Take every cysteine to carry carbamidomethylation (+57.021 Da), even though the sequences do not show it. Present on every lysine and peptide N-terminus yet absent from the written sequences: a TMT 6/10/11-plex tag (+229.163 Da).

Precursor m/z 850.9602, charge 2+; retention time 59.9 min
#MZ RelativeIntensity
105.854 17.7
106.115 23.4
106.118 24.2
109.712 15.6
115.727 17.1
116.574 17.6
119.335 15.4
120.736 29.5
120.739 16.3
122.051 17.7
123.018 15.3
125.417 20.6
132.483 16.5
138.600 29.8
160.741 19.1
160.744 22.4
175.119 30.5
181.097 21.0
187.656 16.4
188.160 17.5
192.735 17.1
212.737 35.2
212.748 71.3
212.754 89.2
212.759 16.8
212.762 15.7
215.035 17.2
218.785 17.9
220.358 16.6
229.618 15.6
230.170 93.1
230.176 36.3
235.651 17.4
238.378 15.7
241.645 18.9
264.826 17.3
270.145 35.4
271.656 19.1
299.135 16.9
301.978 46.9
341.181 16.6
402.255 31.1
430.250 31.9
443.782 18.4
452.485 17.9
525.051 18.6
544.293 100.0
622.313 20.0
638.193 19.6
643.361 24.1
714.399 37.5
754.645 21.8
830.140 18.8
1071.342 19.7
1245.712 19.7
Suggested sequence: AENVAPTAAAASSVGR (0.90)
Modifications: only the fixed ones; Calculated monoisotopic mass: 1699.9056 Da; Error: +0.1 ppm; Intensity explained: 24%; Backbone bonds with an ion: 5 of 15; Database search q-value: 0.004; Precursor neutral mass: 1699.906 Da
What each peak is: 175.119 y1, 430.250 b2, 544.293 b3, 643.361 b4, 714.399 b5, 402.255 a2, 230.170 intact tag

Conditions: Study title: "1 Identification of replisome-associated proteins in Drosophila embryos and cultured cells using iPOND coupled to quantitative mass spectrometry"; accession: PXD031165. Sample origin: Drosophila melanogaster. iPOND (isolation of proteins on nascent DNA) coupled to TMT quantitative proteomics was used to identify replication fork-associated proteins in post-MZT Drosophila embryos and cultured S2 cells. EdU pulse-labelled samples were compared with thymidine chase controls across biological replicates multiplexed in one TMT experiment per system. Proteolytic enzyme: trypsin. Fragmentation | HCD.